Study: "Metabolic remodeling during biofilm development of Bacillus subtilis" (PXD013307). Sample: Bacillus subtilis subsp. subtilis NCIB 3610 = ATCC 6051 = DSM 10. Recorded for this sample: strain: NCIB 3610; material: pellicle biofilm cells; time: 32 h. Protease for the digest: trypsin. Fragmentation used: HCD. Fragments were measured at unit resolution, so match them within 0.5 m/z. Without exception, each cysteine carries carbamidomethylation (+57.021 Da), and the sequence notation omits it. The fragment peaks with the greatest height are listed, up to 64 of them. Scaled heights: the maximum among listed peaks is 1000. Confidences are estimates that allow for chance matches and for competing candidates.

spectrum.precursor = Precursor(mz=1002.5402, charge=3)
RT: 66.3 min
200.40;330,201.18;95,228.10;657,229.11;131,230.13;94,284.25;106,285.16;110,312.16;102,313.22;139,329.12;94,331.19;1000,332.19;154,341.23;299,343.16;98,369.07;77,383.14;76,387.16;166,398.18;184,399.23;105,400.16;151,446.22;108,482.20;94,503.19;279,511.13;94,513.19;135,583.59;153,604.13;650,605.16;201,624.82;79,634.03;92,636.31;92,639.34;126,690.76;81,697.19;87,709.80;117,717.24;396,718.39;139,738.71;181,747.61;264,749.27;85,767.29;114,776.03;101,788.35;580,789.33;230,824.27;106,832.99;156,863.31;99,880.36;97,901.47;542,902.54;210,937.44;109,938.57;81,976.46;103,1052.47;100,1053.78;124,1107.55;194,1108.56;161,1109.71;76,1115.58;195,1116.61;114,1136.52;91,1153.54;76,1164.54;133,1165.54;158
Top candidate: NIIGLQSHLMGLDTLGLNDVLAITGDPSK
Certainty: 0.99
Modifications: none | Molecular formula: C131H221N35O43S | Theoretical neutral mass: 3004.5903 Da | Precursor error: +2.8 ppm | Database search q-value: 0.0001 | From protein: Bifunctional homocysteine S-methyltransferase/5,10-methylenetetrahydrofolate reductase (yitJ, O06745) | Position in protein: 389-417 | Precursor neutral mass: 3004.599 Da | Residues whose order the peaks leave open: N1-I2, L5-Q6, S7-L9, L12-T14, L15-N18, D19-V20, P27-K29
Assigned peaks: y3 (331.19), y4 (446.22), y5 (503.19), y6 (604.13), y7 (717.24), y8 (788.35), y9 (901.47), y11 (1115.58), b2 (228.10), b3 (341.23), b4 (398.18), b6 (639.34), b9 (976.46), b10 (1107.55), b11 (1164.54), b14++ (747.61), a3 (313.22), y6 M+1 (605.16), y7 M+1 (718.39), y8 M+1 (789.33), y9 M+1 (902.54), b10 M+1 (1108.56), y11 M+1 (1116.61)